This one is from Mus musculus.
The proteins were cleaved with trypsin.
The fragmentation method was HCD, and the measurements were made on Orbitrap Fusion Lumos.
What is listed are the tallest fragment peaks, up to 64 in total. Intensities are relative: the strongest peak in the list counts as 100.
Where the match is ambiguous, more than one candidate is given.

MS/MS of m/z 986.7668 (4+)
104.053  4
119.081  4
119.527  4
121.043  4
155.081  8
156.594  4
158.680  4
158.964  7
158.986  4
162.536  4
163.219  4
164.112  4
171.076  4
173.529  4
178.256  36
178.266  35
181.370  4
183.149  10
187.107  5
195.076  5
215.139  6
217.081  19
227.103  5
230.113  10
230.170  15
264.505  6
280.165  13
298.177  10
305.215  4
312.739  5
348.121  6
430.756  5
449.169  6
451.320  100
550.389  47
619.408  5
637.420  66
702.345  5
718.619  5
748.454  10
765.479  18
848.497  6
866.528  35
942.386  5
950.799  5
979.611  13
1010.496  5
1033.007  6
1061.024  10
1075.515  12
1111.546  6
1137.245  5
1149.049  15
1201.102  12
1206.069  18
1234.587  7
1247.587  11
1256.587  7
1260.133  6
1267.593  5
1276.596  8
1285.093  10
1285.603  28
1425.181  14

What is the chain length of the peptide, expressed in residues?
The peptide is 29 residues long.

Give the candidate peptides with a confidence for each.
  SEMTPEELQK[TMTpro]REEEEFNTGPLSVLTQSVK[TMTpro] | secure

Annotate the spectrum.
{"451.320": "y1+", "550.389": "y2+", "637.420": "y3+", "765.479": "y4+", "866.528": "y5+", "979.611": "y6+", "217.081": "b2+", "348.121": "b3+", "449.169": "b4+", "1075.515": "b15++", "1149.049": "b16++", "1206.069": "b17++", "1256.587": "b18++", "619.408": "y3-H2O+", "748.454": "y4-NH3+", "1247.587": "b18-H2O++", "1276.596": "b19-NH3++", "1425.181": "b22-NH3++", "155.081": "int GP", "187.107": "int SV", "215.139": "int LT", "227.103": "int PE", "230.113": "int TQ", "280.165": "int PLS-H2O", "298.177": "int PLS", "104.053": "immonium M", "305.215": "intact tag"}